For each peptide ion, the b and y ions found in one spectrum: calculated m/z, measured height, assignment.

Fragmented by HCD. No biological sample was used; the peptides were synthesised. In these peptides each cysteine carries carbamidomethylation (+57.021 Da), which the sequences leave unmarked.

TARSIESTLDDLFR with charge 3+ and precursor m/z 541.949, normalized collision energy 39
173.09	4	b2
175.12	38	y1
208.62	1	b4(2+)
218.14	1	y3(2+)
265.16	1	b5(2+)
322.19	18	y2
329.19	7	b3
329.68	4	b6(2+)
373.20	1	b7(2+)
389.71	1	y6(2+)
416.23	11	b4
435.27	55	y3
440.23	1	y7(2+)
529.31	25	b5
550.30	52	y4
658.35	37	b6
665.33	100	y5
745.38	12	b7
761.90	1	y13(2+)
778.41	29	y6
846.43	18	b8
879.46	7	y7
959.52	1	b9
966.49	6	y8
1074.54	1	b10
1095.53	1	y9
1189.57	1	b11

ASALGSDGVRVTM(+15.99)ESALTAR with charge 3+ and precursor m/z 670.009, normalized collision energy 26
159.08	4	b2
175.12	1	y1
230.11	7	b3
343.20	5	b4
347.20	1	y3
400.22	2	b5
457.74	1	b10(2+)
460.29	1	y4
507.27	1	b11(2+)
531.32	2	y5
602.28	1	b7
618.36	2	y6
625.83	5	y11(2+)
675.36	2	y12(2+)
703.87	11	y13(2+)
747.40	1	y7
761.39	9	y14(2+)
804.90	21	y15(2+)
833.41	100	y16(2+)
889.96	26	y17(2+)
925.48	11	y18(2+)
968.99	1	y19(2+)
995.48	1	y9

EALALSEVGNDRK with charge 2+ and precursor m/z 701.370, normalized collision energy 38
147.11	13	y1
201.09	60	b2
303.21	21	y2
314.17	47	b3
385.21	13	b4
452.73	12	y8(2+)
589.31	27	y5
688.37	35	y6
817.42	26	y7
904.45	100	y8
1017.53	42	y9
1088.57	39	y10